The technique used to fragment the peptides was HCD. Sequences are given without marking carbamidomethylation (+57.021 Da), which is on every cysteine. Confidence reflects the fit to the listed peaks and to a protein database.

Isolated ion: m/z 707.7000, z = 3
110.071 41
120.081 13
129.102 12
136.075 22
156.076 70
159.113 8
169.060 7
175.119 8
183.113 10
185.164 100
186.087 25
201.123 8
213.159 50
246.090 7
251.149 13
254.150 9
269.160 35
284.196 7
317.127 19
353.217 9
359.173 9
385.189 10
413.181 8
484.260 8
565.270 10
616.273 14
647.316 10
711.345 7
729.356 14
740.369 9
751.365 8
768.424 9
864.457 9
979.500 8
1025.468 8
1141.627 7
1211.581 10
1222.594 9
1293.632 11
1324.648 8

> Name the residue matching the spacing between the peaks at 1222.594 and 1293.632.
Here the gap is 71.038, a match for alanine (A) with its residue mass of 71.037.

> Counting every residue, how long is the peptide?
20 residues in total.

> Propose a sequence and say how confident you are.
LVANMLSVAGADHIITMDLH - 99%

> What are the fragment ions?
110.07: imm H | 156.08: y1 | 183.11: internal-LS-H2O | 185.16: a2 | 186.09: internal-AN | 201.12: internal-LS | 213.16: b2 | 246.09: internal-NM | 251.15: y2-H2O | 269.16: y2 | 284.20: b3 | 317.13: internal-ANM | 359.17: internal-NML | 616.27: y5 | 647.32: y12 2+ | 711.35: y6-H2O | 729.36: y6 | 740.37: y14 2+ | 979.50: y8 | 1222.59: y11 | 1293.63: y12

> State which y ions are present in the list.
y1, y2, y5, y6, y8, y11, y12 and y14.